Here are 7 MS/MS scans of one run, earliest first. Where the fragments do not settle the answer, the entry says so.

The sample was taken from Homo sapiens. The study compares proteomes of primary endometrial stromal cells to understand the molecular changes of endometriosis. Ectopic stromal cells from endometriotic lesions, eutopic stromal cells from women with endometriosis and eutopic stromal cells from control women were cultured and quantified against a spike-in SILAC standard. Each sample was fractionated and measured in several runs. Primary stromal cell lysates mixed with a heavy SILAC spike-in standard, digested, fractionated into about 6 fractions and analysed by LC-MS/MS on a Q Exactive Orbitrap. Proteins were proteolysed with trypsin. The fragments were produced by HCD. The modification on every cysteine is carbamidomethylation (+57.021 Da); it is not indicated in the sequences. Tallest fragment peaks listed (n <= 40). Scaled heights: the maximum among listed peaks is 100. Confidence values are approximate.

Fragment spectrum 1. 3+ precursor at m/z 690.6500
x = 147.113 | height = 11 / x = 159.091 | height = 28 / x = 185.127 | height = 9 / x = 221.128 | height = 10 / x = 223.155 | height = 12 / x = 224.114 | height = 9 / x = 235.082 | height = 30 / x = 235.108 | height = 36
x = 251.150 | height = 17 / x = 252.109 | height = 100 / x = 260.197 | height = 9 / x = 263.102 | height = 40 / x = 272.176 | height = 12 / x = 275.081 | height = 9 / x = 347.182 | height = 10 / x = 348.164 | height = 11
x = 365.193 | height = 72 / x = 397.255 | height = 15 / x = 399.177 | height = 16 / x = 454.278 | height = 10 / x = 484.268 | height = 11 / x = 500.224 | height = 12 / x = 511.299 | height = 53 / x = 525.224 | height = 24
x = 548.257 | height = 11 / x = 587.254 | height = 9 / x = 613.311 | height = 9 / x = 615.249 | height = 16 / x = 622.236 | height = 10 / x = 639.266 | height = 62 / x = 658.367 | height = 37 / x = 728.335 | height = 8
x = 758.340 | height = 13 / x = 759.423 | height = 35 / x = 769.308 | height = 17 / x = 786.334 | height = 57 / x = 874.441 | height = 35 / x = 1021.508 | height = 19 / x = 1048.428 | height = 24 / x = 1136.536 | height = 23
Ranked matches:
#1 NHICNFFDFDTFGGHIK picked at isotope +1	probable, 90%
Organism: Homo sapiens
Marked peaks:
x = 147.113 | height = 11 | ion = y(1) / x = 159.091 | height = 28 | ion = unassigned / x = 185.127 | height = 9 | ion = unassigned / x = 221.128 | height = 10 | ion = unassigned / x = 223.155 | height = 12 | ion = internal-HI-CO / x = 224.114 | height = 9 | ion = a(2) / x = 235.082 | height = 30 | ion = b(2)-NH3 / x = 235.108 | height = 36 | ion = internal-FD-CO
x = 251.150 | height = 17 | ion = internal-HI / x = 252.109 | height = 100 | ion = b(2) / x = 260.197 | height = 9 | ion = y(2) / x = 263.102 | height = 40 | ion = internal-FD / x = 272.176 | height = 12 | ion = unassigned / x = 275.081 | height = 9 | ion = internal-CN / x = 347.182 | height = 10 | ion = b(3)-H2O / x = 348.164 | height = 11 | ion = b(3)-NH3
x = 365.193 | height = 72 | ion = b(3) / x = 397.255 | height = 15 | ion = y(3) / x = 399.177 | height = 16 | ion = internal-FGGH / x = 454.278 | height = 10 | ion = y(4) / x = 484.268 | height = 11 | ion = unassigned / x = 500.224 | height = 12 | ion = unassigned / x = 511.299 | height = 53 | ion = y(5) / x = 525.224 | height = 24 | ion = b(4)
x = 548.257 | height = 11 | ion = unassigned / x = 587.254 | height = 9 | ion = unassigned / x = 613.311 | height = 9 | ion = unassigned / x = 615.249 | height = 16 | ion = unassigned / x = 622.236 | height = 10 | ion = b(5)-NH3 / x = 639.266 | height = 62 | ion = b(5) / x = 658.367 | height = 37 | ion = y(6) / x = 728.335 | height = 8 | ion = unassigned
x = 758.340 | height = 13 | ion = a(6) / x = 759.423 | height = 35 | ion = unassigned / x = 769.308 | height = 17 | ion = b(6)-NH3 / x = 786.334 | height = 57 | ion = b(6) / x = 874.441 | height = 35 | ion = y(8) / x = 1021.508 | height = 19 | ion = y(9) / x = 1048.428 | height = 24 | ion = b(8) / x = 1136.536 | height = 23 | ion = y(10)

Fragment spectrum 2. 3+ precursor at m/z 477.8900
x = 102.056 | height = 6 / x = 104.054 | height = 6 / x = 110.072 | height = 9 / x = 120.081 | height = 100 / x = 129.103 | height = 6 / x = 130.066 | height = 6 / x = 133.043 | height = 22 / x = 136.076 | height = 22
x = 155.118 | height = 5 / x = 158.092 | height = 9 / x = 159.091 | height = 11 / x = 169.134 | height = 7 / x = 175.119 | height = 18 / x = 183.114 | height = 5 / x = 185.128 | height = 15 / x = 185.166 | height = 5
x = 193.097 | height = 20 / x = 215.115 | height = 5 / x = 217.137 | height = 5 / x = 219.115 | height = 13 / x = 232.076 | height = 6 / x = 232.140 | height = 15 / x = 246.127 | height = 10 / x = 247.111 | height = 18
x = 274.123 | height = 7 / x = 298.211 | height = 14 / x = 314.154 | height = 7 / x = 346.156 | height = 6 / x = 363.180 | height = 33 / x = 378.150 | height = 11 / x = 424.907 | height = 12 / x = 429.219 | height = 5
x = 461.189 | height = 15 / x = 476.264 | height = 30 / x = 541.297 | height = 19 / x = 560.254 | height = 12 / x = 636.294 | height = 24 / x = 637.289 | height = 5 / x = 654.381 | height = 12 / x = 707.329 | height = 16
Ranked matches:
#1 M(+15.99)VMTVFACLMGR	probable, 95%
Organism: Homo sapiens
Marked peaks:
x = 102.056 | height = 6 | ion = unassigned / x = 104.054 | height = 6 | ion = imm(M) / x = 110.072 | height = 9 | ion = unassigned / x = 120.081 | height = 100 | ion = imm(F) / x = 129.103 | height = 6 | ion = unassigned / x = 130.066 | height = 6 | ion = unassigned / x = 133.043 | height = 22 | ion = imm(C(cam)) / x = 136.076 | height = 22 | ion = unassigned
x = 155.118 | height = 5 | ion = unassigned / x = 158.092 | height = 9 | ion = y(1)-NH3 / x = 159.091 | height = 11 | ion = unassigned / x = 169.134 | height = 7 | ion = unassigned / x = 175.119 | height = 18 | ion = y(1) / x = 183.114 | height = 5 | ion = b(2)-CH4SO / x = 185.128 | height = 15 | ion = unassigned / x = 185.166 | height = 5 | ion = unassigned
x = 193.097 | height = 20 | ion = unassigned / x = 215.115 | height = 5 | ion = y(2)-NH3 / x = 217.137 | height = 5 | ion = unassigned / x = 219.115 | height = 13 | ion = a(2) / x = 232.076 | height = 6 | ion = internal-AC / x = 232.140 | height = 15 | ion = y(2) / x = 246.127 | height = 10 | ion = internal-CL-CO / x = 247.111 | height = 18 | ion = b(2)
x = 274.123 | height = 7 | ion = internal-CL / x = 298.211 | height = 14 | ion = unassigned / x = 314.154 | height = 7 | ion = b(3)-CH4SO / x = 346.156 | height = 6 | ion = y(3)-NH3 / x = 363.180 | height = 33 | ion = y(3) / x = 378.150 | height = 11 | ion = b(3) / x = 424.907 | height = 12 | ion = unassigned / x = 429.219 | height = 5 | ion = unassigned
x = 461.189 | height = 15 | ion = b(4)-H2O / x = 476.264 | height = 30 | ion = y(4) / x = 541.297 | height = 19 | ion = unassigned / x = 560.254 | height = 12 | ion = b(5)-H2O / x = 636.294 | height = 24 | ion = y(5) / x = 637.289 | height = 5 | ion = unassigned / x = 654.381 | height = 12 | ion = unassigned / x = 707.329 | height = 16 | ion = y(6)

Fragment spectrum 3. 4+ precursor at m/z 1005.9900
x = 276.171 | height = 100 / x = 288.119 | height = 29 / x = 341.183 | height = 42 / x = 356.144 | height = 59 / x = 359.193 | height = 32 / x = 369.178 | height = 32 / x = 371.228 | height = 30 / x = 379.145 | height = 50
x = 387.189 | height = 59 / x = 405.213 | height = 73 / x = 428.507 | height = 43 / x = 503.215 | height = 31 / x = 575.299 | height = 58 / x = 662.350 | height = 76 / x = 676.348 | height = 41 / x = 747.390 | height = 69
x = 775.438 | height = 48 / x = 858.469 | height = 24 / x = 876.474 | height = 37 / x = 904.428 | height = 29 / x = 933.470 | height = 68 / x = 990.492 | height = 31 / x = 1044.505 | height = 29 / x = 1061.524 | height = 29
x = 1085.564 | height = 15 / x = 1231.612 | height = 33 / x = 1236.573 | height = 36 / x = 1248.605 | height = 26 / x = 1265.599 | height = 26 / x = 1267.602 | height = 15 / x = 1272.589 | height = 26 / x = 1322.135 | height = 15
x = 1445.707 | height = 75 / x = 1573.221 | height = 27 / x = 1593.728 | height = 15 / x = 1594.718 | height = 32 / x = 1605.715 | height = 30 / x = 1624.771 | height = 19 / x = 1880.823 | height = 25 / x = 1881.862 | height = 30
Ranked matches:
#1 FKETGVITPEEFVAAGDHLVHHCPTWQWATGEELK picked at isotope +1	probable, 90%
Organism: Homo sapiens
Marked peaks:
x = 276.171 | height = 100 | ion = b(2) / x = 288.119 | height = 29 | ion = internal-ETG / x = 341.183 | height = 42 | ion = internal-KET-H2O / x = 356.144 | height = 59 | ion = internal-PEE / x = 359.193 | height = 32 | ion = internal-KET / x = 369.178 | height = 32 | ion = unassigned / x = 371.228 | height = 30 | ion = y(3)-H2O / x = 379.145 | height = 50 | ion = unassigned
x = 387.189 | height = 59 | ion = internal-ETGV / x = 405.213 | height = 73 | ion = b(3) / x = 428.507 | height = 43 | ion = unassigned / x = 503.215 | height = 31 | ion = internal-PEEF / x = 575.299 | height = 58 | ion = y(5) / x = 662.350 | height = 76 | ion = b(6) / x = 676.348 | height = 41 | ion = y(6) / x = 747.390 | height = 69 | ion = y(7)
x = 775.438 | height = 48 | ion = b(7) / x = 858.469 | height = 24 | ion = b(8)-H2O / x = 876.474 | height = 37 | ion = b(8) / x = 904.428 | height = 29 | ion = unassigned / x = 933.470 | height = 68 | ion = y(8) / x = 990.492 | height = 31 | ion = unassigned / x = 1044.505 | height = 29 | ion = y(9)-NH3 / x = 1061.524 | height = 29 | ion = y(9)
x = 1085.564 | height = 15 | ion = b(10)-NH3 / x = 1231.612 | height = 33 | ion = b(11) / x = 1236.573 | height = 36 | ion = y(21)²⁺ / x = 1248.605 | height = 26 | ion = unassigned / x = 1265.599 | height = 26 | ion = unassigned / x = 1267.602 | height = 15 | ion = unassigned / x = 1272.589 | height = 26 | ion = unassigned / x = 1322.135 | height = 15 | ion = unassigned
x = 1445.707 | height = 75 | ion = y(12) / x = 1573.221 | height = 27 | ion = unassigned / x = 1593.728 | height = 15 | ion = unassigned / x = 1594.718 | height = 32 | ion = unassigned / x = 1605.715 | height = 30 | ion = y(13) / x = 1624.771 | height = 19 | ion = unassigned / x = 1880.823 | height = 25 | ion = unassigned / x = 1881.862 | height = 30 | ion = unassigned

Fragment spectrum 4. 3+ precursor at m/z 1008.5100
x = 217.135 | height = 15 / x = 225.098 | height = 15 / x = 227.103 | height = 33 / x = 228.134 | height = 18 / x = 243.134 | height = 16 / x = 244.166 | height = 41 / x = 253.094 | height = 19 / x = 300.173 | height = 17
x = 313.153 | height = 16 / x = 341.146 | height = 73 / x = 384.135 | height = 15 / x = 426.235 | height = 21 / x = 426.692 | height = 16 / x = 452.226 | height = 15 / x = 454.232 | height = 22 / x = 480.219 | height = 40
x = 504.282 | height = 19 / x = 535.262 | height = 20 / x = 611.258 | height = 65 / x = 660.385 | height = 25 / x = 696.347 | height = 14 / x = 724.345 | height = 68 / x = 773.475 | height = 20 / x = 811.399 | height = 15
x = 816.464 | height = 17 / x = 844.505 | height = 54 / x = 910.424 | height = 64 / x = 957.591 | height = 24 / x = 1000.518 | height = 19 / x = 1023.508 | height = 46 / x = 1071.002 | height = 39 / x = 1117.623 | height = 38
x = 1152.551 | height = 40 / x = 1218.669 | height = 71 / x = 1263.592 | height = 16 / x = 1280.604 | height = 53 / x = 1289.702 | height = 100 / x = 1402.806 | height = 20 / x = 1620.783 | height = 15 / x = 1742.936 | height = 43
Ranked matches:
#1 NIDHMLWLEQPENIATCIALRPYPK picked at isotope +1	probable, 90%
Organism: Homo sapiens
Marked peaks:
x = 217.135 | height = 15 | ion = unassigned / x = 225.098 | height = 15 | ion = internal-DH-CO / x = 227.103 | height = 33 | ion = internal-PE / x = 228.134 | height = 18 | ion = b(2) / x = 243.134 | height = 16 | ion = internal-LE / x = 244.166 | height = 41 | ion = y(2) / x = 253.094 | height = 19 | ion = internal-DH / x = 300.173 | height = 17 | ion = internal-LW
x = 313.153 | height = 16 | ion = unassigned / x = 341.146 | height = 73 | ion = internal-PEN / x = 384.135 | height = 15 | ion = internal-DHM / x = 426.235 | height = 21 | ion = unassigned / x = 426.692 | height = 16 | ion = unassigned / x = 452.226 | height = 15 | ion = a(4) / x = 454.232 | height = 22 | ion = internal-PENI / x = 480.219 | height = 40 | ion = b(4)
x = 504.282 | height = 19 | ion = y(4) / x = 535.262 | height = 20 | ion = unassigned / x = 611.258 | height = 65 | ion = b(5) / x = 660.385 | height = 25 | ion = y(5) / x = 696.347 | height = 14 | ion = a(6) / x = 724.345 | height = 68 | ion = b(6) / x = 773.475 | height = 20 | ion = y(6) / x = 811.399 | height = 15 | ion = unassigned
x = 816.464 | height = 17 | ion = unassigned / x = 844.505 | height = 54 | ion = y(7) / x = 910.424 | height = 64 | ion = b(7) / x = 957.591 | height = 24 | ion = y(8) / x = 1000.518 | height = 19 | ion = y(17)²⁺ / x = 1023.508 | height = 46 | ion = b(8) / x = 1071.002 | height = 39 | ion = unassigned / x = 1117.623 | height = 38 | ion = y(9)
x = 1152.551 | height = 40 | ion = b(9) / x = 1218.669 | height = 71 | ion = y(10) / x = 1263.592 | height = 16 | ion = b(10)-NH3 / x = 1280.604 | height = 53 | ion = b(10) / x = 1289.702 | height = 100 | ion = y(11) / x = 1402.806 | height = 20 | ion = unassigned / x = 1620.783 | height = 15 | ion = unassigned / x = 1742.936 | height = 43 | ion = y(15)

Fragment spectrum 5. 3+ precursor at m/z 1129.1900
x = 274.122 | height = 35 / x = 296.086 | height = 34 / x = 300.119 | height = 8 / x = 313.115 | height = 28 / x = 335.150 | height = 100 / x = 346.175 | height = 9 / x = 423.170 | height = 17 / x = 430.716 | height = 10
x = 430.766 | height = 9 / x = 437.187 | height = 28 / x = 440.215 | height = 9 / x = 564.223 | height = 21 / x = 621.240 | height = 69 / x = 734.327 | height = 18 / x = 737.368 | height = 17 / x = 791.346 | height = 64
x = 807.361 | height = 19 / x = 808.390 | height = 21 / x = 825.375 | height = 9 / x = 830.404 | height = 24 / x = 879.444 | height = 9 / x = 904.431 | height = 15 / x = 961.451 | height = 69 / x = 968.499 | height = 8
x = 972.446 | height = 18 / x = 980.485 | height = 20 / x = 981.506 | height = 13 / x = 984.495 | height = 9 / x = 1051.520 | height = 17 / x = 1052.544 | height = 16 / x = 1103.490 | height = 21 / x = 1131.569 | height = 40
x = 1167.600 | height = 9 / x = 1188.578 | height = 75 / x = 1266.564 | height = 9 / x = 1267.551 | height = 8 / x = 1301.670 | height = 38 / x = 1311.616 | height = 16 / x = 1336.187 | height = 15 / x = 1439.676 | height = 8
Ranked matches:
#1 GHTELDTAFMYSDGQSETILGGLGLGLGGGDCR picked at isotope +1	probable, 90%
Organism: Homo sapiens
Marked peaks:
x = 274.122 | height = 35 | ion = unassigned / x = 296.086 | height = 34 | ion = unassigned / x = 300.119 | height = 8 | ion = unassigned / x = 313.115 | height = 28 | ion = unassigned / x = 335.150 | height = 100 | ion = y(2) / x = 346.175 | height = 9 | ion = unassigned / x = 423.170 | height = 17 | ion = unassigned / x = 430.716 | height = 10 | ion = unassigned
x = 430.766 | height = 9 | ion = unassigned / x = 437.187 | height = 28 | ion = unassigned / x = 440.215 | height = 9 | ion = unassigned / x = 564.223 | height = 21 | ion = y(5) / x = 621.240 | height = 69 | ion = y(6) / x = 734.327 | height = 18 | ion = y(7) / x = 737.368 | height = 17 | ion = unassigned / x = 791.346 | height = 64 | ion = y(8)
x = 807.361 | height = 19 | ion = b(8)-H2O / x = 808.390 | height = 21 | ion = unassigned / x = 825.375 | height = 9 | ion = b(8) / x = 830.404 | height = 24 | ion = unassigned / x = 879.444 | height = 9 | ion = unassigned / x = 904.431 | height = 15 | ion = y(9) / x = 961.451 | height = 69 | ion = y(10) / x = 968.499 | height = 8 | ion = unassigned
x = 972.446 | height = 18 | ion = b(9) / x = 980.485 | height = 20 | ion = unassigned / x = 981.506 | height = 13 | ion = unassigned / x = 984.495 | height = 9 | ion = unassigned / x = 1051.520 | height = 17 | ion = unassigned / x = 1052.544 | height = 16 | ion = unassigned / x = 1103.490 | height = 21 | ion = b(10) / x = 1131.569 | height = 40 | ion = y(12)
x = 1167.600 | height = 9 | ion = unassigned / x = 1188.578 | height = 75 | ion = y(13) / x = 1266.564 | height = 9 | ion = b(11) / x = 1267.551 | height = 8 | ion = unassigned / x = 1301.670 | height = 38 | ion = y(14) / x = 1311.616 | height = 16 | ion = unassigned / x = 1336.187 | height = 15 | ion = unassigned / x = 1439.676 | height = 8 | ion = b(29)²⁺

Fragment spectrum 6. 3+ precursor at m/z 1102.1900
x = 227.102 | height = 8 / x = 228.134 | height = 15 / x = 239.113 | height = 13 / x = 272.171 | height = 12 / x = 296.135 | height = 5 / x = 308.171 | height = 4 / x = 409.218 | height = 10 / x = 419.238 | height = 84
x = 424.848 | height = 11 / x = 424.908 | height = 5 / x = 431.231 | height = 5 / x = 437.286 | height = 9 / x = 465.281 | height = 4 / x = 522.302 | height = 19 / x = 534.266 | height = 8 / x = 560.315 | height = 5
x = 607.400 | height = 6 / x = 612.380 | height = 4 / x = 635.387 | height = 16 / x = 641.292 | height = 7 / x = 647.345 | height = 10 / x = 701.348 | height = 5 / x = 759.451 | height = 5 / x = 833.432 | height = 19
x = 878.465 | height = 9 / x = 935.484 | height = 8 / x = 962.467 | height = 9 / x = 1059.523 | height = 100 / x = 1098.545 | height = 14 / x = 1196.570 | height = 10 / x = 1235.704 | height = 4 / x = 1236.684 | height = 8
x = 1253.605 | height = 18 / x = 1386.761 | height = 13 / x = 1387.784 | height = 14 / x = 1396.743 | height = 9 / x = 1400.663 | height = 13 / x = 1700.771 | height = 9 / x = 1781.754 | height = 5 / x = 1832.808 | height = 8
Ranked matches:
#1 LITHGLGGEGYLN(+0.98)FMGNEFGHPEWLDFPR	uncertain, 45%
#2 LITHGLGGEGYLNFMGNEFGHPEWLDFPR picked at isotope +1	outside chance, 25%
#3 LITHGLGGEGYLNFMGN(+0.98)EFGHPEWLDFPR	outside chance, 25%
Organism: Homo sapiens
Marked peaks under the best match:
x = 227.102 | height = 8 | ion = internal-PE / x = 228.134 | height = 15 | ion = internal-GLG / x = 239.113 | height = 13 | ion = internal-TH / x = 272.171 | height = 12 | ion = y(2) / x = 296.135 | height = 5 | ion = internal-THG / x = 308.171 | height = 4 | ion = internal-HGL / x = 409.218 | height = 10 | ion = internal-ITHG / x = 419.238 | height = 84 | ion = y(3)
x = 424.848 | height = 11 | ion = unassigned / x = 424.908 | height = 5 | ion = unassigned / x = 431.231 | height = 5 | ion = unassigned / x = 437.286 | height = 9 | ion = a(4) / x = 465.281 | height = 4 | ion = b(4) / x = 522.302 | height = 19 | ion = b(5) / x = 534.266 | height = 8 | ion = y(4) / x = 560.315 | height = 5 | ion = unassigned
x = 607.400 | height = 6 | ion = unassigned / x = 612.380 | height = 4 | ion = unassigned / x = 635.387 | height = 16 | ion = b(6) / x = 641.292 | height = 7 | ion = internal-PEWLD / x = 647.345 | height = 10 | ion = y(5) / x = 701.348 | height = 5 | ion = unassigned / x = 759.451 | height = 5 | ion = unassigned / x = 833.432 | height = 19 | ion = y(6)
x = 878.465 | height = 9 | ion = b(9) / x = 935.484 | height = 8 | ion = b(10) / x = 962.467 | height = 9 | ion = y(7) / x = 1059.523 | height = 100 | ion = y(8) / x = 1098.545 | height = 14 | ion = b(11) / x = 1196.570 | height = 10 | ion = y(9) / x = 1235.704 | height = 4 | ion = unassigned / x = 1236.684 | height = 8 | ion = unassigned
x = 1253.605 | height = 18 | ion = y(10) / x = 1386.761 | height = 13 | ion = unassigned / x = 1387.784 | height = 14 | ion = unassigned / x = 1396.743 | height = 9 | ion = unassigned / x = 1400.663 | height = 13 | ion = y(11) / x = 1700.771 | height = 9 | ion = y(14) / x = 1781.754 | height = 5 | ion = unassigned / x = 1832.808 | height = 8 | ion = unassigned

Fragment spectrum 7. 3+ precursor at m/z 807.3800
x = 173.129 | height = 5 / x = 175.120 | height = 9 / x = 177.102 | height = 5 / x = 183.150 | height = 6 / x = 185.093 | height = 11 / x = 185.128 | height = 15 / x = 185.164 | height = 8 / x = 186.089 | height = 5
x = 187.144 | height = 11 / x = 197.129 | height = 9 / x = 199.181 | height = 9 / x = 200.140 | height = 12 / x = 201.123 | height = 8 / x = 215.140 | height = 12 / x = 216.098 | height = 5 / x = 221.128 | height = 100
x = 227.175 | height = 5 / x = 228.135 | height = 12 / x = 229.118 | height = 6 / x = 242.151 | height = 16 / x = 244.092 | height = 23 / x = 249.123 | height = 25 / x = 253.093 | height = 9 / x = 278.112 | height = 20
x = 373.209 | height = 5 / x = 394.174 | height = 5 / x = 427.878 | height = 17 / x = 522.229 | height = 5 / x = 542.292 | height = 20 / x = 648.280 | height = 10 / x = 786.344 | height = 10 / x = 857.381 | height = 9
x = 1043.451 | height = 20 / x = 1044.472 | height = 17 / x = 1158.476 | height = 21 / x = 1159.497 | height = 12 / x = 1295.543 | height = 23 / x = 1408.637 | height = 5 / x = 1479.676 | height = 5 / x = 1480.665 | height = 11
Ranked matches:
#1 TFYN(+0.98)LTTVALHDWATYSEMR	probable, 85%
#2 TFYNLTTVALHDWATYSEMR picked at isotope +1	outside chance, 15%
Either deamidation, or the instrument picked a heavier isotope.
Organism: Homo sapiens
Marked peaks under the best match:
x = 173.129 | height = 5 | ion = internal-TV-CO / x = 175.120 | height = 9 | ion = y(1) / x = 177.102 | height = 5 | ion = unassigned / x = 183.150 | height = 6 | ion = unassigned / x = 185.093 | height = 11 | ion = unassigned / x = 185.128 | height = 15 | ion = internal-AL / x = 185.164 | height = 8 | ion = unassigned / x = 186.089 | height = 5 | ion = unassigned
x = 187.144 | height = 11 | ion = internal-LT-CO / x = 197.129 | height = 9 | ion = internal-LT-H2O / x = 199.181 | height = 9 | ion = unassigned / x = 200.140 | height = 12 | ion = unassigned / x = 201.123 | height = 8 | ion = internal-TV / x = 215.140 | height = 12 | ion = internal-LT / x = 216.098 | height = 5 | ion = unassigned / x = 221.128 | height = 100 | ion = a(2)
x = 227.175 | height = 5 | ion = unassigned / x = 228.135 | height = 12 | ion = unassigned / x = 229.118 | height = 6 | ion = internal-N(+0.98)L / x = 242.151 | height = 16 | ion = unassigned / x = 244.092 | height = 23 | ion = unassigned / x = 249.123 | height = 25 | ion = b(2) / x = 253.093 | height = 9 | ion = internal-HD / x = 278.112 | height = 20 | ion = unassigned
x = 373.209 | height = 5 | ion = internal-TTVA / x = 394.174 | height = 5 | ion = b(3)-H2O / x = 427.878 | height = 17 | ion = unassigned / x = 522.229 | height = 5 | ion = y(4) / x = 542.292 | height = 20 | ion = unassigned / x = 648.280 | height = 10 | ion = y(10)²⁺ / x = 786.344 | height = 10 | ion = y(6) / x = 857.381 | height = 9 | ion = y(7)
x = 1043.451 | height = 20 | ion = y(8) / x = 1044.472 | height = 17 | ion = unassigned / x = 1158.476 | height = 21 | ion = y(9) / x = 1159.497 | height = 12 | ion = unassigned / x = 1295.543 | height = 23 | ion = y(10) / x = 1408.637 | height = 5 | ion = y(11) / x = 1479.676 | height = 5 | ion = y(12) / x = 1480.665 | height = 11 | ion = unassigned